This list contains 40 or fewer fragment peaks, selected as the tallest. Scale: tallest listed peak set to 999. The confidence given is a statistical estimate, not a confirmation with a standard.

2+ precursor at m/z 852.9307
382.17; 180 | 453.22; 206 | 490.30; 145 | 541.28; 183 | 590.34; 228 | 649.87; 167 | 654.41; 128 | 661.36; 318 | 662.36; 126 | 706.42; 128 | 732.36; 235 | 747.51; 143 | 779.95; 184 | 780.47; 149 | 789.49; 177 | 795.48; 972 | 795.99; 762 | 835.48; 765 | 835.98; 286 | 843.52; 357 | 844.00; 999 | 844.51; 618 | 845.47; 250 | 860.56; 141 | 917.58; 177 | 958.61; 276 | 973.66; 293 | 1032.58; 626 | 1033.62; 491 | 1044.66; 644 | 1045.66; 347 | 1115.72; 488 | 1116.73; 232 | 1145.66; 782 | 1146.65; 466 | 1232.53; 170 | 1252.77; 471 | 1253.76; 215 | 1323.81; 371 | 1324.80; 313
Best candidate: DHEAHAAILQETIEK [very strong]
Calculated mass: 1703.8479 Da; Share of listed intensity explained: 53%; Bond coverage: 10 of 14; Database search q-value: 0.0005; From protein: Ferritin (BAE27_14090, A0A1E7YYQ1); Taxon: Acidithiobacillus caldus; Measured neutral mass: 1703.847 Da; Residues the ladder does not order: H2-E3, Q10-E11, T12-E14
Peaks accounted for:
382.17; 180 b3 | 453.22; 206 b4 | 490.30; 145 y4 | 541.28; 183 ? | 590.34; 228 b5 | 649.87; 167 ? | 654.41; 128 ? | 661.36; 318 b6 | 662.36; 126 b6 iso1 | 706.42; 128 ? | 732.36; 235 b7 | 747.51; 143 y6 | 779.95; 184 b14 2+ | 780.47; 149 ? | 789.49; 177 ? | 795.48; 972 y14 2+ | 795.99; 762 ? | 835.48; 765 ? | 835.98; 286 ? | 843.52; 357 ? | 844.00; 999 p-H2O 2+ | 844.51; 618 ? | 845.47; 250 ? | 860.56; 141 y7 | 917.58; 177 ? | 958.61; 276 b9 | 973.66; 293 y8 | 1032.58; 626 ? | 1033.62; 491 ? | 1044.66; 644 y9 | 1045.66; 347 y9 iso1 | 1115.72; 488 y10 | 1116.73; 232 y10 iso1 | 1145.66; 782 ? | 1146.65; 466 ? | 1232.53; 170 ? | 1252.77; 471 y11 | 1253.76; 215 y11 iso1 | 1323.81; 371 y12 | 1324.80; 313 y12 iso1

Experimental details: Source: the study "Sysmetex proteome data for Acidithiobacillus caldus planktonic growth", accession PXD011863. Sample species: Acidithiobacillus caldus. Sample conditions: material: planktonic cells. Digestion enzyme: trypsin. Acquisition was done on LTQ Orbitrap Elite. Fragment masses are of low resolution, good to about 0.5 m/z.